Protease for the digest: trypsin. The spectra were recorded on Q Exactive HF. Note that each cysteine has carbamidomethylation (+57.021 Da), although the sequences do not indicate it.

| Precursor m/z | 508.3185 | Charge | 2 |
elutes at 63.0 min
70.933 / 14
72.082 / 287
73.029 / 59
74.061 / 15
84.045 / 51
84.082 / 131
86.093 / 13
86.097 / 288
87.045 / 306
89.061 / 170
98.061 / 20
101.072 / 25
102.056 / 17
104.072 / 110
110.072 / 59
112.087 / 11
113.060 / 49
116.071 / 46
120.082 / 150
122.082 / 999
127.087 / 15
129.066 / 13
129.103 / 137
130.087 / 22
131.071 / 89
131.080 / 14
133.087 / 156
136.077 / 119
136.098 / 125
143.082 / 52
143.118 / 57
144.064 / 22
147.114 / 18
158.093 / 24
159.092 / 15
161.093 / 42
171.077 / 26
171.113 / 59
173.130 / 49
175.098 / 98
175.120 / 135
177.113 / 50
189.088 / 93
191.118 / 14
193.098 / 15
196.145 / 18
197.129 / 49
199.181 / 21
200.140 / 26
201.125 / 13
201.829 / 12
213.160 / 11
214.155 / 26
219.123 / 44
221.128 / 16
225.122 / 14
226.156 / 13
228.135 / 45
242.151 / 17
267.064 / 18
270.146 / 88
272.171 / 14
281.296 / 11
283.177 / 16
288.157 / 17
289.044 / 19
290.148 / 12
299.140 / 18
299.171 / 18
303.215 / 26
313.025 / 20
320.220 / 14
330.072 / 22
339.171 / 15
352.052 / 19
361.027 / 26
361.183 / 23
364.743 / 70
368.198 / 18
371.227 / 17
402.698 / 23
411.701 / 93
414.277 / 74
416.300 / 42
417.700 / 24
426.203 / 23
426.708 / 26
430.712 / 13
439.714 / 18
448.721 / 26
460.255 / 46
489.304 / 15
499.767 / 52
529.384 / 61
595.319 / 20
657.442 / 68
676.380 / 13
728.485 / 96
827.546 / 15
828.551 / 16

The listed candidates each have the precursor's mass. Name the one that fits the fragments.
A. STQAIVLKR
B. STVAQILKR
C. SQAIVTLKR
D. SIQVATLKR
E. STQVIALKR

B
Counting the matched b and y ions gives 6 for A, 11 for B, 3 for C, 4 for D and 6 for E.

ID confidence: 0.99
Assigned peaks: immonium L/I 86.097; immonium V 72.082; y1+ 175.120; immonium K-NH3 84.082; y6+ 728.485; b2+ 189.088; b3-H2O+ 270.146; y7++ 414.277; y6++ 364.743; y5+ 657.442; y4+ 529.384; immonium Q-NH3 84.045; a2+ 161.093; y3+ 416.300; b2-H2O+ 171.077; y2+ 303.215; immonium Q 101.072; y1-NH3+ 158.093; int(VAQ) 299.171; b3+ 288.157; y7+ 13C 828.551; y7+ 827.546; immonium T 74.061; immonium R-NH3 112.087